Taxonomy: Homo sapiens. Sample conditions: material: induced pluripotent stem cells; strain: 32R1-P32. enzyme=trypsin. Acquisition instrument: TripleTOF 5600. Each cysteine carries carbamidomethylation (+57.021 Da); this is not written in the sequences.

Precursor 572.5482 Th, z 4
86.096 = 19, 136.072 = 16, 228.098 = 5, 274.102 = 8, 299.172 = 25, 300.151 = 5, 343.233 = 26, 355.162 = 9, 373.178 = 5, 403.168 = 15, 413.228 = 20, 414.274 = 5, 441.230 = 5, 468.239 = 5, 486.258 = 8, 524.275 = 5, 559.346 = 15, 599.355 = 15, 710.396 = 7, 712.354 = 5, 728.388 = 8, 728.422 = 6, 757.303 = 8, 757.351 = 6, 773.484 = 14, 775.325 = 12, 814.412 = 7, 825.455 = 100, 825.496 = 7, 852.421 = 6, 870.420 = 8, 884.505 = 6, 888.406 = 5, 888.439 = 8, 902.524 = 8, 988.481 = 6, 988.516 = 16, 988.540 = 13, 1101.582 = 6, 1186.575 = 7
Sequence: DGTVLCELINALYPEGQAPVK
ID confidence: confident, 99%
Other contenders: none
Modified residues: only the fixed ones; Chemical formula: C101H163N25O33S; Theoretical neutral mass: 2286.1566 Da; Intensity explained: 65%; Bonds covered: 12 of 20; Source protein: Transgelin-2 (TAGLN2, P37802); Precursor neutral mass: 2286.164 Da; Residues whose order the peaks leave open: D1-T3, C6-E7, I9-A11, G16-Q17, P19-K21
Labelled peaks:
imm. L/I: 86.096
b3: 274.102
int INA: 299.172
y3: 343.233
b4-H2O: 355.162
b4: 373.178
y8^2+: 413.228
y4: 414.274
b5-H2O: 468.239
b5: 486.258
y6: 599.355
y7-H2O: 710.396
y7: 728.388
b7: 775.325
y8: 825.455
b8-H2O: 870.420
b8: 888.406
y9: 988.516
y10: 1101.582
b11: 1186.575